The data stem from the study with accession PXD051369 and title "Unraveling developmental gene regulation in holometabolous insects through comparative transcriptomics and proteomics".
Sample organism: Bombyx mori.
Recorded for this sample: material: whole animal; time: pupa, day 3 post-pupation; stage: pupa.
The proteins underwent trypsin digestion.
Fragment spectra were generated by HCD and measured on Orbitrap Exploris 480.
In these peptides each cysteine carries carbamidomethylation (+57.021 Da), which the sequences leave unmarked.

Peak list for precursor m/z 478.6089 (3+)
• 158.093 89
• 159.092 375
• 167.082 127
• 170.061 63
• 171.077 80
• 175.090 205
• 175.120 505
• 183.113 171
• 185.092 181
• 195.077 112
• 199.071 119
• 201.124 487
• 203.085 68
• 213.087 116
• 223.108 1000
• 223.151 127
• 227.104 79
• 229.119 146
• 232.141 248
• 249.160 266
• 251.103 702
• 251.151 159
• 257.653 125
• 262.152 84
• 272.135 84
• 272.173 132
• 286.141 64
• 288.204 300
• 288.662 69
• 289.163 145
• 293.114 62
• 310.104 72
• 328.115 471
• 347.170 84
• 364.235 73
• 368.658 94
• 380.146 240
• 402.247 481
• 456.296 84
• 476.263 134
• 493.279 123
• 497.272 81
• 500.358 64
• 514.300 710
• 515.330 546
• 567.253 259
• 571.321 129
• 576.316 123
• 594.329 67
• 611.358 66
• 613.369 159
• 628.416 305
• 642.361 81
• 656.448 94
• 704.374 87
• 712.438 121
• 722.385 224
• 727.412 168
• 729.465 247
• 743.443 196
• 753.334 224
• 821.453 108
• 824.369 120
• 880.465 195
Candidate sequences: {"HILETQVVPELR": "99%"}
PTMs: none
Calculated mass: 1432.8038 Da
Error: +0.7 ppm
Share of listed intensity explained: 25%
Observed mass: 1432.805 Da
Residues whose order the peaks leave open: H1-I2, P9-E10
Ions assigned: y1-NH3 = 158.09 | y1 = 175.12 | b2 = 251.15 | y4(2+) = 257.65 | y2 = 288.20 | b5-H2O(2+) = 288.66 | b3 = 364.24 | b4 = 493.28 | y4-NH3 = 497.27 | y4 = 514.30 | b5-H2O = 576.32 | b5 = 594.33 | y5 = 613.37 | b6-H2O = 704.37 | y6 = 712.44 | b6 = 722.39 | b7 = 821.45